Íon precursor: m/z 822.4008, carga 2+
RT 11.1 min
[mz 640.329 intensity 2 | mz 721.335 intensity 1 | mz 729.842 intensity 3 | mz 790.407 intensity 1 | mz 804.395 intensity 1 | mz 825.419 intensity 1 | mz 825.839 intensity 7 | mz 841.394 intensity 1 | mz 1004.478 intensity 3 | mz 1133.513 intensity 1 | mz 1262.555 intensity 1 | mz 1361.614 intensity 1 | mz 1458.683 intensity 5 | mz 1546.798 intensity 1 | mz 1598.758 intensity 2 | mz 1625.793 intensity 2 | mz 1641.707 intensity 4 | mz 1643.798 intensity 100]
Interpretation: (+57.02)-KPVEEYANC(+57.02)HLAR
Confidence: 0.20
Other candidates: K(+57.02)PVEEYANC(+57.02)HLAR, probability 0.20
Observed mass: 1642.787 Da
Assignments under the best match: y(7) 841.394; y(8) 1004.478; y(9) 1133.513; y(10) 1262.555; y(11) 1361.614; y(12) 1458.683; y(12)²⁺ 729.842; b(5) 640.329; y(12)-NH3²⁺ 721.335; prec 1643.798

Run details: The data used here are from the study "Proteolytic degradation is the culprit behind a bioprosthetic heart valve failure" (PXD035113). Sampled organism(s): Homo sapiens. The study asks which factors drive structural valve deterioration of bioprosthetic heart valves fixed with ethylene glycol diglycidyl ether (EGDE) instead of glutaraldehyde. Proteomes of EGDE-treated bioprosthetic valves explanted because of structural valve deterioration were compared with native aortic valves excised for calcific aortic valve disease. Protease used: trypsin. The mass spectrometer used for acquisition was maXis.